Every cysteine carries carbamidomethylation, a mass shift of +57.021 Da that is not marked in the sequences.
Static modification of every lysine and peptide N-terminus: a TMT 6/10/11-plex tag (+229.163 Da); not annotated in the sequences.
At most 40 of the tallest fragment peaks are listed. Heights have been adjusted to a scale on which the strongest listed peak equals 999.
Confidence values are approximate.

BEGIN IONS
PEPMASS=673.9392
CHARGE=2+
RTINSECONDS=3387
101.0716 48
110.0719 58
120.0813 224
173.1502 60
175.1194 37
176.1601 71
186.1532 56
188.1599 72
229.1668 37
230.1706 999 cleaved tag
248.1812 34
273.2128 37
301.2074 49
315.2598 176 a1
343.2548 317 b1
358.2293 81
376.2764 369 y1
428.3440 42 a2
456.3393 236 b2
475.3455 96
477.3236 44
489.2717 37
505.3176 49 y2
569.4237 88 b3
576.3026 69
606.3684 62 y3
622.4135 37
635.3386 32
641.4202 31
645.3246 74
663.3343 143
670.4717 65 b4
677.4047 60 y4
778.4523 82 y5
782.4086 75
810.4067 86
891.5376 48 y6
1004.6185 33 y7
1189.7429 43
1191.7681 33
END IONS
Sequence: LLLTATEK
Conf.: 0.99
Mods: only the fixed ones
Theoretical neutral mass: 1345.8586 Da
Share of listed intensity explained: 61%
Bonds covered: 7 of 7
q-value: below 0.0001
Source protein: tRNA methyltransferase 10 homolog C (Trmt10c, Q3UFY8)
Position in protein: 264-271
Protein's organism: Mus musculus

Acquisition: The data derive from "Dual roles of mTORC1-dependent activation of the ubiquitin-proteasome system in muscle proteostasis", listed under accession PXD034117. The sample is from Mus musculus. Sample conditions: material: skeletal muscle. Proteins were proteolysed with trypsin. Instrument for these spectra: Q Exactive HF.